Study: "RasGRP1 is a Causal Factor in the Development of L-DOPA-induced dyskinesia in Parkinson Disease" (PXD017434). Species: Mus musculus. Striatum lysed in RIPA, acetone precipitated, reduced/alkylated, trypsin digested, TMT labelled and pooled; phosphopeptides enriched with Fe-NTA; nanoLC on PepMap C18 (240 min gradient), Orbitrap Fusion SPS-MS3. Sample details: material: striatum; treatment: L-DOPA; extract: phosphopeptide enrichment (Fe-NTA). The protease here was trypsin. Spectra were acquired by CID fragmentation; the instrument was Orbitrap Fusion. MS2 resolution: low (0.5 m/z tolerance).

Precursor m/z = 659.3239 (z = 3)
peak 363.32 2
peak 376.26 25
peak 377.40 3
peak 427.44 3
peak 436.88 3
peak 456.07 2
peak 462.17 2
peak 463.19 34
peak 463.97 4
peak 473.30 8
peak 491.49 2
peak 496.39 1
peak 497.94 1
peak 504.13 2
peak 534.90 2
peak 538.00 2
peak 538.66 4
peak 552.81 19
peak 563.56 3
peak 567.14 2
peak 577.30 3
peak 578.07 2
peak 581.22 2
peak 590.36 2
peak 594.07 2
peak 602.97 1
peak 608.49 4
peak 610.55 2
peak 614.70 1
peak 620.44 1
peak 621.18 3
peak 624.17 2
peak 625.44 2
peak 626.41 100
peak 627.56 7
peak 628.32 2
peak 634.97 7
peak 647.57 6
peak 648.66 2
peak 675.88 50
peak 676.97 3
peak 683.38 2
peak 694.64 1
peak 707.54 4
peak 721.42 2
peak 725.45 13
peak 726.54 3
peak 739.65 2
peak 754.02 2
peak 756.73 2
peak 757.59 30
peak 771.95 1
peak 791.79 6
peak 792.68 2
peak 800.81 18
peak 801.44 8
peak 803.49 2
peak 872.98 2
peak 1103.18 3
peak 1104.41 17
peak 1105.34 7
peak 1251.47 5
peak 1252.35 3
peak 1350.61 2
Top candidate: (+229.16)-VS(+79.97)VDS(+79.97)NLFVYSK(+229.16) (prob. 99%)
Chemical formula: C78[13C]8H138N16[15N]2O30P2
Calculated monoisotopic mass: 1974.9511 Da
Share of listed intensity explained: 73%
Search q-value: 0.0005
From protein: DmX-like protein 2 (Dmxl2, Q8BPN8)
Protein positions: 1140-1151
Organism: Mus musculus
Neutral mass: 1974.950 Da
Assignments: 363.32 y4++ | 376.26 y1 | 377.40 y1 iso1 | 436.88 y5++ | 463.19 y2 | 552.81 b7++ | 626.41 y3 or b8++ | 675.88 b9++ | 725.45 y4 | 726.54 y4 iso1 | 757.59 b10++ | 791.79 b11-H2O++ | 800.81 b11++ | 1104.41 b7 | 1105.34 b7 iso1 | 1251.47 b8 | 1252.35 b8 iso1 | 1350.61 b9